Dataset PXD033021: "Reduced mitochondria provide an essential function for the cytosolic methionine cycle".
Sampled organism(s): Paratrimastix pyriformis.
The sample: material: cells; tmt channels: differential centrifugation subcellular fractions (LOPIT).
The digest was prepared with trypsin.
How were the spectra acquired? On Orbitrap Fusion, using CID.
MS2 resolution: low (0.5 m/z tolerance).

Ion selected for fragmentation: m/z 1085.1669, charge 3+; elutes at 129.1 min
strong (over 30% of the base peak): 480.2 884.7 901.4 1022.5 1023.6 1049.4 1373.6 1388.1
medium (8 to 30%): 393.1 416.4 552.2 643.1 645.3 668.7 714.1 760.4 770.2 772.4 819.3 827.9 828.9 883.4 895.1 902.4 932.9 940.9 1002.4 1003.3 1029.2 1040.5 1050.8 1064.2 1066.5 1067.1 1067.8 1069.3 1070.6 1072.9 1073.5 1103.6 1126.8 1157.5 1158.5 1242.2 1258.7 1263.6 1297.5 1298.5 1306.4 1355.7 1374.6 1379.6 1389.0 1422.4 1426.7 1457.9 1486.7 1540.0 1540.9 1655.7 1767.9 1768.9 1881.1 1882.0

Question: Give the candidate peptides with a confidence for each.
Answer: (+229.16)-QTSVDNQTC(+57.02)YLDILDTAGQEEYSAM(+15.99)R
Reliability: confident, 99%

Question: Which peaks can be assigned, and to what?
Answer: 480.2 = y4; 645.3 = b4; 760.4 = b5; 772.4 = y6; 883.4 = y7-18; 884.7 = b13^2; 901.4 = y7; 902.4 = y7 isotope; 940.9 = b14^2; 1049.4 = b16^2; 1067.1 = y18-18^2; 1103.6 = b8; 1126.8 = y19^2; 1157.5 = y10; 1158.5 = y10 isotope; 1258.7 = y11; 1263.6 = b9; 1306.4 = b21^2; 1373.6 = y12; 1374.6 = y12 isotope; 1388.1 = b22^2; 1422.4 = b23-18^2; 1426.7 = b10; 1457.9 = b24-18^2; 1486.7 = y13; 1767.9 = b13; 1768.9 = b13 isotope; 1881.1 = b14; 1882.0 = b14 isotope

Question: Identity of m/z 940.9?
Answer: The peak at m/z 940.9 comes from b14^2, that is, the first 14 residues (QTSVDNQTCYLDIL), charge 2+.

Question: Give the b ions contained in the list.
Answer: b4, b5, b8, b9, b10, b13, b14, b16, b21 and b22.